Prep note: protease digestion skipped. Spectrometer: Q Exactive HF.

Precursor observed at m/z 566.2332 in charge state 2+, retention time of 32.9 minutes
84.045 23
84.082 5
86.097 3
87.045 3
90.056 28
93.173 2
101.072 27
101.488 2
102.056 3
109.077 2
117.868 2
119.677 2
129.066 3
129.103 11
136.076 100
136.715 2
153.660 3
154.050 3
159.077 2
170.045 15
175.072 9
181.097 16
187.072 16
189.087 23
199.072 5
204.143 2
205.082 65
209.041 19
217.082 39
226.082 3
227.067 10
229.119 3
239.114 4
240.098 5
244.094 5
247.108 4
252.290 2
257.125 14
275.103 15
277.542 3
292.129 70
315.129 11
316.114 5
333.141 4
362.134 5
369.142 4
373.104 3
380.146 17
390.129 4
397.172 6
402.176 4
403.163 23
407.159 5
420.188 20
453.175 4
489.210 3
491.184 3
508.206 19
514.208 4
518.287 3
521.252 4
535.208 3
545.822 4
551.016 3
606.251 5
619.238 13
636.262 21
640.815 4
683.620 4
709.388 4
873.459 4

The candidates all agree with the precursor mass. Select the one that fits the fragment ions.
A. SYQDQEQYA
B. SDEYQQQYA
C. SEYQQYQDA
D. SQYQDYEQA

C - SEYQQYQDA.

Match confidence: 99%
Fragment matches: immonium E-H2O at 84.05, y1 at 90.06, immonium Q at 101.07, immonium E at 102.06, immonium Y at 136.08, y2-H2O at 187.07, a2 at 189.09, b2-H2O at 199.07, y2 at 205.08, b2 at 217.08, int(QD) at 244.09, int(QQ) at 257.13, int(YQ) at 292.13, y3-H2O at 315.13, y3-NH3 at 316.11, y3 at 333.14, b3-H2O at 362.13, b3 at 380.15, int(YQD) at 407.16, int(YQQ) at 420.19, b4 at 508.21, y5-H2O at 606.25, b5-NH3 at 619.24, b5 at 636.26